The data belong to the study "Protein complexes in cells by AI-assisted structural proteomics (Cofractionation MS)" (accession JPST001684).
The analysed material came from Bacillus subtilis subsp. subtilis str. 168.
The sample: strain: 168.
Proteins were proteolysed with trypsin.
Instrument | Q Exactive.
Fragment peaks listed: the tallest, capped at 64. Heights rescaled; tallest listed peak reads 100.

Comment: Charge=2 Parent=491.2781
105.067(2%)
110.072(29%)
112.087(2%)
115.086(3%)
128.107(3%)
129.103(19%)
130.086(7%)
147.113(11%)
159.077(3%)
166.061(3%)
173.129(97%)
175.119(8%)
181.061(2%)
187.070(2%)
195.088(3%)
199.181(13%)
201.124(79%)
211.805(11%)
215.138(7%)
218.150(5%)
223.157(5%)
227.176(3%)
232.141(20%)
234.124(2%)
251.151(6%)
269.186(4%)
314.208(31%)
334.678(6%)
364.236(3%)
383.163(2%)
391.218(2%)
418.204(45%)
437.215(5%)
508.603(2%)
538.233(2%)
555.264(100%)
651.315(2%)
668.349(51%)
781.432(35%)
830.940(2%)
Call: SIIIHGEGR [0.99]
PTMs: none | Chemical formula: C42H72N14O13 | Calculated monoisotopic mass: 980.5403 Da | Share of listed intensity explained: 87% | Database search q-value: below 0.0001 | Source protein: Probable enoyl-CoA hydratase (fadB, P94549) | Protein's organism: Bacillus subtilis | Neutral mass: 980.542 Da | Stretches of unproven order: S1-I2, G6-E7
Fragment ions: 110.072 [imm. H]; 112.087 [imm. R-NH3]; 159.077 [GE-CO internal]; 173.129 [a2]; 175.119 [y1]; 187.070 [GE internal]; 195.088 [HG internal]; 199.181 [II-CO internal]; 201.124 [b2]; 223.157 [IH-CO internal]; 227.176 [II internal]; 232.141 [y2]; 251.151 [IH internal]; 314.208 [b3]; 334.678 [y6++]; 364.236 [IIH internal]; 391.218 [y7++]; 418.204 [y4]; 437.215 [IHGE internal]; 538.233 [y5-NH3]; 555.264 [y5]; 668.349 [y6]; 781.432 [y7]